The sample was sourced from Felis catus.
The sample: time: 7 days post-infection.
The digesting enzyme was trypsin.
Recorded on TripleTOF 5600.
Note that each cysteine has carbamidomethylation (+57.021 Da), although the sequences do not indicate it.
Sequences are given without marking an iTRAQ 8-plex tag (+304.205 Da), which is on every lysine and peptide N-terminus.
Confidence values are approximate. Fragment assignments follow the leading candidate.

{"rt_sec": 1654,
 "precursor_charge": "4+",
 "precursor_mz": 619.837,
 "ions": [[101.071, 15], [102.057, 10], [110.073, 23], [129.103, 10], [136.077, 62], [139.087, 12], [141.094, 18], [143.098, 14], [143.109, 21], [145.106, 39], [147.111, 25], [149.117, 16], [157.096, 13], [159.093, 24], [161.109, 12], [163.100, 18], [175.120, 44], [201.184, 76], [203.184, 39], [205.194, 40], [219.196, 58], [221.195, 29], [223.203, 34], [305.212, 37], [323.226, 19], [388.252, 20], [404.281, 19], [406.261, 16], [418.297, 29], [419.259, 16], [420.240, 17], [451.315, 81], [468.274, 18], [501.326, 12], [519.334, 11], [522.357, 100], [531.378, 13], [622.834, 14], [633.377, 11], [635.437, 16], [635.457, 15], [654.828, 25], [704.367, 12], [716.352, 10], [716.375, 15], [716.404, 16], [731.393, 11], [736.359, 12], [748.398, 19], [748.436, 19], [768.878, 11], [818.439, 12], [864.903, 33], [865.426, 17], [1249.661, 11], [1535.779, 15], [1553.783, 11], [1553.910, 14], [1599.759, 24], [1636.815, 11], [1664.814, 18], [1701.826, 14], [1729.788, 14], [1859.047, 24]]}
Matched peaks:
Q immonium	101.071
Y immonium	136.077
cleaved tag	305.212
b1	406.261
y1	451.315
b2-H2O	501.326
b2	519.334
y2	522.357
b3	633.377
y3	635.437
b8²⁺	654.828
b4-NH3	731.393
b9²⁺	736.359
b11²⁺	864.903
b11-CH4SO	1664.814
Proposed peptide: TLNDM[+15.9949]RQEYEQLIAK
Estimated confidence: 0.99
Chemical formula: C93[13C]14H178N28[15N]2O34S
Calculated mass: 2475.3253 Da
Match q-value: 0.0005
Observed mass: 2475.319 Da